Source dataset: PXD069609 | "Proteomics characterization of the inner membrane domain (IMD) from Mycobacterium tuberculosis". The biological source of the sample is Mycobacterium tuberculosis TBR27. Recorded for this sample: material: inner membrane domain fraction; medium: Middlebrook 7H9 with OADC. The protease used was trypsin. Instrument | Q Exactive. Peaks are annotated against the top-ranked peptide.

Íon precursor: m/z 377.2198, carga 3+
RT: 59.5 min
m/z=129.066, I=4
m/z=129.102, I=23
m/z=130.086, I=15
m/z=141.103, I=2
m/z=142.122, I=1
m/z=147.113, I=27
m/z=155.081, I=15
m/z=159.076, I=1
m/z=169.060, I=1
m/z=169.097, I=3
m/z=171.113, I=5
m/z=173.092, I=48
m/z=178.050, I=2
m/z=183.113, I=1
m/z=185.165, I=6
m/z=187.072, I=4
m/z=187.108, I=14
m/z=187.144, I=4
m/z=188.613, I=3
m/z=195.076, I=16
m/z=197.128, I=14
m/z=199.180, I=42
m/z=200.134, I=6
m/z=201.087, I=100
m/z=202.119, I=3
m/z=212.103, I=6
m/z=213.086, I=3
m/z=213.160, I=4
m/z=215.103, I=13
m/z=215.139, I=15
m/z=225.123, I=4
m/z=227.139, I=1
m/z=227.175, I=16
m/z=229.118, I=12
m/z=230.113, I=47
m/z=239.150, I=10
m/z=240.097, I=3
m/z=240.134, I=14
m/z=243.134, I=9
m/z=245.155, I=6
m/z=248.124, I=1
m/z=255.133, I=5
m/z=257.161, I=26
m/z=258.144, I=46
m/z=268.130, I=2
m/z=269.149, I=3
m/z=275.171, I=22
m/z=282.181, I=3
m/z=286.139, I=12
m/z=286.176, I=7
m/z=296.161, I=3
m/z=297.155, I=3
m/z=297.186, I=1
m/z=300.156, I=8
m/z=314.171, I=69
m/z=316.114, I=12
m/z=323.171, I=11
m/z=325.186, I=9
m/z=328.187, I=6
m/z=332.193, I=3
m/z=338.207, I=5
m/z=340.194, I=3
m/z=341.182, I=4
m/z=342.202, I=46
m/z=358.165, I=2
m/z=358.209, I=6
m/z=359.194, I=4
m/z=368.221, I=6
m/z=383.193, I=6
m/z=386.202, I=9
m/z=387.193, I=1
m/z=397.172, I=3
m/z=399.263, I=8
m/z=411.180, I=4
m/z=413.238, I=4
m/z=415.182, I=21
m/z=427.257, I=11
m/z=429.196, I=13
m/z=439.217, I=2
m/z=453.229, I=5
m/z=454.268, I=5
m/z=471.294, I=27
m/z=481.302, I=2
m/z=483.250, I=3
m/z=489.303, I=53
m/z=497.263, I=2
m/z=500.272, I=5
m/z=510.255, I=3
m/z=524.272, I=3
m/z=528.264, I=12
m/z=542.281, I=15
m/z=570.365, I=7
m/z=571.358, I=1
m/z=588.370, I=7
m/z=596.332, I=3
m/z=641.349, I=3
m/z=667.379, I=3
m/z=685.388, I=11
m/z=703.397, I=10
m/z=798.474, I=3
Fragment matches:
y1 +K	147.113
y2 +Q	275.171
y3 2+ +T	188.613
y4 +L	489.303
y4 2+	245.155
y5 +V	588.370
y6 +D	703.397
b2 +AE	201.087
b3 +L	314.171
b4 +I	427.257
b5 +D	542.281
b6 +V	641.349
y1-H2O	129.102
y1-NH3	130.086
y2-H2O	257.161
y2-NH3	258.144
y3-H2O	358.209
y3-NH3	359.194
y4-H2O	471.294
y5-H2O	570.365
y6-H2O	685.388
y7-H2O	798.474
b3-H2O	296.161
b5-H2O	524.272
a2	173.092
a3	286.176
a4	399.263
int. VL-CO	185.165
int. DV-CO	187.108
int. LT-CO	187.144
int. LT-H2O	197.128
int. LI-CO	199.180
int. TQ-CO	202.119
int. TQ-H2O	212.103
int. VL	213.160
int. DV	215.103
int. LT	215.139
int. EL-H2O	225.123
int. LI	227.175
int. ID	229.118
int. TQ	230.113
int. EL	243.134
int. IDV	328.187
int. LID	342.202
Top hit: AELIDVLTQK, firm, 99%
Modified residues: none
Monoisotopic mass: 1128.6390 Da
Precursor error: -1.3 ppm
Intensity explained: 73%
Bonds covered: 8 of 9
Protein match: DNA-binding protein HupB (hupB, P9WMK7)
Residues: 6-15
Protein's organism: Mycobacterium tuberculosis
Precursor neutral mass: 1128.638 Da
Order taken from the database: A1-E2